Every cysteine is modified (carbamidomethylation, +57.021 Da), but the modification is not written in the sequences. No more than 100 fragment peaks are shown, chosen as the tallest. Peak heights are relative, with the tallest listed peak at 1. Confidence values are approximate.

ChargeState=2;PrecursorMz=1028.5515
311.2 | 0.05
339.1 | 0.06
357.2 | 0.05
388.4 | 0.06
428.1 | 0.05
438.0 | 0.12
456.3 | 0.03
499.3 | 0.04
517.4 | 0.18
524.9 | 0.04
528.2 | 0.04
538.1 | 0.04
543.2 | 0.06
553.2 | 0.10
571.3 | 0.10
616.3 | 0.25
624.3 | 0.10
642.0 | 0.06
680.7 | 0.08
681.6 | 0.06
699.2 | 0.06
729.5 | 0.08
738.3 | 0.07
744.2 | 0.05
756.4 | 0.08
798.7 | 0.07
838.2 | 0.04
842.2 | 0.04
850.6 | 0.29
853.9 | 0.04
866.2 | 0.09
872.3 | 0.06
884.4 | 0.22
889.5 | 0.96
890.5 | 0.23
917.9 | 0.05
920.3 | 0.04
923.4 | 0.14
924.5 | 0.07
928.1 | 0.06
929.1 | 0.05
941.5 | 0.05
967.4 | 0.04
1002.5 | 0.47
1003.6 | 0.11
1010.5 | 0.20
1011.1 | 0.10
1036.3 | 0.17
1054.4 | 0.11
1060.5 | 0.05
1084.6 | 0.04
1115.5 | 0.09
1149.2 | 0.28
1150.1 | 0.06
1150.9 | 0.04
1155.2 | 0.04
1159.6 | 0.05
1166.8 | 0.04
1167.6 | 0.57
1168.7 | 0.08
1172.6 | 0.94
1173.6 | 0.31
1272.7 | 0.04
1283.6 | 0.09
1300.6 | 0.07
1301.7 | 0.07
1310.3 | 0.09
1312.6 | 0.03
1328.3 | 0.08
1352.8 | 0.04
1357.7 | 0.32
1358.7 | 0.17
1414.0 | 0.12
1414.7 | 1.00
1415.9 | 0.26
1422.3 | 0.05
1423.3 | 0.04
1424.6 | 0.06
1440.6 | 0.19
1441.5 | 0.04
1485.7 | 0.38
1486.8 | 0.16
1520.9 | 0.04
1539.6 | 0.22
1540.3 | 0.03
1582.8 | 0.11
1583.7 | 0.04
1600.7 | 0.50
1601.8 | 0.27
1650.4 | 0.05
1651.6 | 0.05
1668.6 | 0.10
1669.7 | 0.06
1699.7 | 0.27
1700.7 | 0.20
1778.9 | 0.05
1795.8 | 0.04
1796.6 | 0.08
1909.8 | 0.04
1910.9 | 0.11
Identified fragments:
- y6, 616.3
- y7, 729.5
- y8, 889.5
- y9, 1002.5
- y10, 1115.5
- y11, 1172.6
- y12, 1300.6
- y13, 1357.7
- y14, 1414.7
- y15, 1485.7
- y16, 1600.7
- y17, 1699.7
- y17++, 850.6
- b4, 357.2
- b5, 456.3
- b6, 571.3
- b8, 699.2
- b9, 756.4
- b10, 884.4
- b11, 941.5
- b12, 1054.4
- b13, 1167.6
- b15, 1440.6
- b16, 1539.6
- y5-H2O, 499.3
- y12-NH3, 1283.6
- y16-H2O, 1582.8
- b4-H2O, 339.1
- b5-H2O, 438.0
- b6-H2O, 553.2
- b7-H2O, 624.3
- b9-H2O, 738.3
- b11-H2O, 923.4
- b19-H2O, 1778.9
- a6, 543.2
- y8 isotope, 890.5
- b11-H2O isotope, 924.5
- y9 isotope, 1003.6
- b13 isotope, 1168.7
- y11 isotope, 1173.6
- y12 isotope, 1301.7
- y13 isotope, 1358.7
- y14 isotope, 1415.9
- b15 isotope, 1441.5
- y15 isotope, 1486.8
- y16 isotope, 1601.8
- y17 isotope, 1700.7
Candidate: EAGVVDAGGQGLICIVEGALK
Confidence in the match: highly likely, 90%
Calculated monoisotopic mass: 2055.0670 Da; Precursor mass error: +10.4 ppm; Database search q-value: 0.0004; Order not fixed by the main ion series: E1-V4, E17-K21

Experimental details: Organisms in this study: Acetobacterium wieringae and Anaerotignum neopropionicum DSM 3847. The study asks how a synthetic co-culture of the carboxydotrophic acetogen Acetobacterium wieringae strain JM and the propionigenic Anaerotignum neopropionicum converts carbon monoxide into propionate. Co-cultures grown on CO with acetate were sampled for proteomics at the acetogenic phase (day 4) and at later propionigenic phases (days 11 and 15); gel lanes were cut into slices and measured separately. Recorded for this sample: strain: Acetobacterium wieringae strain JM + Anaerotignum neopropionicum DSM 3847; material: cell pellet; treatment: carbon monoxide with 20 mM acetate; medium: basal medium with 1 mM formate, 0.1 g/L yeast extract, 20 mM acetate, CO/N2/CO2 (50:30:20) headspace; time: day 15; extract: SDS lysate, in-gel trypsin digest; fraction: gel slice 2. The protein sample was treated with trypsin for digestion. How were the spectra acquired? On LTQ Orbitrap, using CID. Expect fragment mass errors of up to 0.5 m/z.